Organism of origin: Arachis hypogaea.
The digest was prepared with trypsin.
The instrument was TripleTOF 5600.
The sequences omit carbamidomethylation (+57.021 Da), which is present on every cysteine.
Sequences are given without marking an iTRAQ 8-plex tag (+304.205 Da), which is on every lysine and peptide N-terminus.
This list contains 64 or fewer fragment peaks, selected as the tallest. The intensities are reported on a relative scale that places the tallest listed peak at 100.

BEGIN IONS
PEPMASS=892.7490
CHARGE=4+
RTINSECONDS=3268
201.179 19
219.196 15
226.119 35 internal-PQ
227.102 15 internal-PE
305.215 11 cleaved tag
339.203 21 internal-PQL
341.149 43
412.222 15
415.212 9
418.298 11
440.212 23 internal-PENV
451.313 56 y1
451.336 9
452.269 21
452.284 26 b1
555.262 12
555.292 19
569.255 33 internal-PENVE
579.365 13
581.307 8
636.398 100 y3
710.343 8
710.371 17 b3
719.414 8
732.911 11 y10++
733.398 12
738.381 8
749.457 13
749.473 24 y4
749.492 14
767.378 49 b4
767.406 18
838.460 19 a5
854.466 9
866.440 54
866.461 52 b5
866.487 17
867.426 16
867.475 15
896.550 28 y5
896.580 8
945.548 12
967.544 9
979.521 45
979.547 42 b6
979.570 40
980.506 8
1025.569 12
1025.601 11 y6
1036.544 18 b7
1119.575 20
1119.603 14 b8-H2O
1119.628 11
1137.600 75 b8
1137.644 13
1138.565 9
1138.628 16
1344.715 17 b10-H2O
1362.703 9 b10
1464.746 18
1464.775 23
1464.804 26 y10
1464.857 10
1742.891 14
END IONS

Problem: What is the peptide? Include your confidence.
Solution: FEEGVIGTPQLTDSLVIPENVEFLGQK
Confidence: 0.99
Could also be: nothing close

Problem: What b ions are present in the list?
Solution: b1, b3, b4, b5, b6, b7, b8 and b10.

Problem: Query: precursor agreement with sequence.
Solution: The calculated m/z comes out at 892.7406, for an error of +9.4 ppm.

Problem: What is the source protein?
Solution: Plastid lipid-associated protein/fibrillin conserved domain-containing protein (Ahy_A04g021162, A0A445DJV5), residues 210 to 236.

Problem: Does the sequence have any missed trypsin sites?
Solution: It has none.